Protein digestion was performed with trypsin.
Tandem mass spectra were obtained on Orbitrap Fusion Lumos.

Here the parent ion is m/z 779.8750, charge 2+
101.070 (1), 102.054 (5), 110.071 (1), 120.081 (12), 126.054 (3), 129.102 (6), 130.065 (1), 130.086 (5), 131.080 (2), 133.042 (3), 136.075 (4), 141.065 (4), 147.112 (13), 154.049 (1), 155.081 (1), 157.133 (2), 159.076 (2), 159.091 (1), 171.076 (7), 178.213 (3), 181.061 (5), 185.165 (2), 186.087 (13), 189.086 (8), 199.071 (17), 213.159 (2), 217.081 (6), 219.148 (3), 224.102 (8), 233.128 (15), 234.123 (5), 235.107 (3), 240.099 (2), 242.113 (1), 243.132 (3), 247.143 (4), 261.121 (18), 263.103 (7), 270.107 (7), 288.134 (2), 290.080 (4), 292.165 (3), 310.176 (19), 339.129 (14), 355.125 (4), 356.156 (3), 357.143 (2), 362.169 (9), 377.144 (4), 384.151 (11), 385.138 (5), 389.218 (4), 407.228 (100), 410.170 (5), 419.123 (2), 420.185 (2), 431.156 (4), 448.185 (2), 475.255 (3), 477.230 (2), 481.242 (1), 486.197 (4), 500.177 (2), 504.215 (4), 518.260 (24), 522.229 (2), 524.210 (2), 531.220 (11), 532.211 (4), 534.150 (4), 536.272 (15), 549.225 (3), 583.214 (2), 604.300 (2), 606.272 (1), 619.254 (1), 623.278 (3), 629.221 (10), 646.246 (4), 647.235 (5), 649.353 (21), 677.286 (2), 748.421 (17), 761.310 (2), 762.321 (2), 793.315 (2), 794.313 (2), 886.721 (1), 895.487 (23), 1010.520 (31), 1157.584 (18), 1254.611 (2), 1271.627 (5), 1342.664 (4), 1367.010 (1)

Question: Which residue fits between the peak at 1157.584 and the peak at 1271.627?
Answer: Here the gap is 114.043, a match for asparagine (N) with its residue mass of 114.043.

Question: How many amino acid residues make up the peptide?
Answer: 13 residues.

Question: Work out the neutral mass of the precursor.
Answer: From (m/z − 1.00728) × 2 we get 1557.735 Da.

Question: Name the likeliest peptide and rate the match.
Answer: ESANFDFVLEPYK
Certainty: 0.99

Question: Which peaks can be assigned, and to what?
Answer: 102.05 (a1) | 120.08 (immonium F) | 129.10 (y1-H2O) | 130.09 (y1-NH3) | 131.08 (int. SA-CO) | 136.08 (immonium Y) | 141.07 (int. SA-H2O) | 147.11 (y1) | 159.08 (int. SA) | 185.17 (int. VL-CO) | 186.09 (int. AN) | 189.09 (a2) | 199.07 (b2-H2O) | 213.16 (int. VL) | 217.08 (b2) | 219.15 (int. FV-CO) | 233.13 (int. PY-CO) | 235.11 (int. FD-CO) | 243.13 (int. LE) | 247.14 (int. FV) | 261.12 (int. PY) | 263.10 (int. FD) | 270.11 (b3-H2O) | 292.17 (y2-H2O) | 310.18 (y2) | 362.17 (int. DFV) | 377.14 (int. NFD) | 384.15 (b4-H2O) | 385.14 (b4-NH3) | 389.22 (y3-H2O) | 407.23 (y3) | 410.17 (int. FDF) | 420.19 (int. SANF) | 475.26 (int. DFVL) | 518.26 (y4-H2O) | 524.21 (int. NFDF) | 531.22 (b5-H2O) | 536.27 (y4) | 549.23 (b5) | 646.25 (b6-H2O) | 647.24 (b6-NH3) | 649.35 (y5) | 748.42 (y6) | 793.32 (b7-H2O) | 895.49 (y7) | 1010.52 (y8) | 1157.58 (y9) | 1254.61 (y10-NH3) | 1271.63 (y10) | 1342.66 (y11)

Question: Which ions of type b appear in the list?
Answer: b2 and b5.

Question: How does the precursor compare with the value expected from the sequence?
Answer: Theory gives m/z 779.8748; the error is then +0.2 ppm.

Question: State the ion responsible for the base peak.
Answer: At m/z 407.228 the ion is y3, which denotes the last 3 residues (PYK), charge 1+.

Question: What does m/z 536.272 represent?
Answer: Ion y4 is the peak at m/z 536.272: the last 4 residues (EPYK), charge 1+.